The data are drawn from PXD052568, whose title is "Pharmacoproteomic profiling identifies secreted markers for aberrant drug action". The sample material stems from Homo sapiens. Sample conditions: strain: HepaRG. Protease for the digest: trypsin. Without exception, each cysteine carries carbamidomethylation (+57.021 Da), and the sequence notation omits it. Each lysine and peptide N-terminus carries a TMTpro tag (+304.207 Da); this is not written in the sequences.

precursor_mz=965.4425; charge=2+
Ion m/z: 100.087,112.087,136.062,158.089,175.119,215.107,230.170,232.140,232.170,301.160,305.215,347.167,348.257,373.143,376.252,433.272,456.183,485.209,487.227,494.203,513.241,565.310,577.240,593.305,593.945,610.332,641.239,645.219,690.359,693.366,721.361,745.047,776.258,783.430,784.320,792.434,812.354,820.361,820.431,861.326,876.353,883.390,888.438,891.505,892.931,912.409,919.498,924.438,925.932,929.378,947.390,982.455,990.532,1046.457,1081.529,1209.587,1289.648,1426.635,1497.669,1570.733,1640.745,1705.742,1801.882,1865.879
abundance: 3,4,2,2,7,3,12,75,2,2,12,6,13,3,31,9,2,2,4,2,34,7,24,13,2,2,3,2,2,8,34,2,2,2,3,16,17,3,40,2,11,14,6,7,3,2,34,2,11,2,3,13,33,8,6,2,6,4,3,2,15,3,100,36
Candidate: AGCQVVAPSDM(+15.99)M(+15.99)DGR (prob. 0.99)
Formula: C70[13C]7H129N21[15N]2O28S3
Error: -0.5 ppm
Share of listed intensity explained: 55%
Backbone bonds with an ion: 12 of 14
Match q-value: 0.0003
Protein: Delta-aminolevulinic acid dehydratase (ALAD, P13716)
Residues: 160-174
Observed mass: 1928.870 Da
Marked peaks: [(232.14, "y2"), (820.43, "b5"), (919.50, "b6"), (721.36, "b4"), (990.53, "b7"), (376.25, "b1"), (577.24, "y5-CH4SO"), (792.43, "a5"), (348.26, "a1"), (593.31, "b3"), (305.22, "tag ion"), (876.35, "y8-CH4SO"), (433.27, "b2"), (693.37, "a4"), (1046.46, "y10-CH4SO"), (175.12, "y1"), (891.51, "a6"), (565.31, "a3"), (347.17, "y3"), (1289.65, "b10"), (112.09, "R-NH3 immonium"), (947.39, "y9-CH4SO"), (641.24, "y5"), (494.20, "y4")]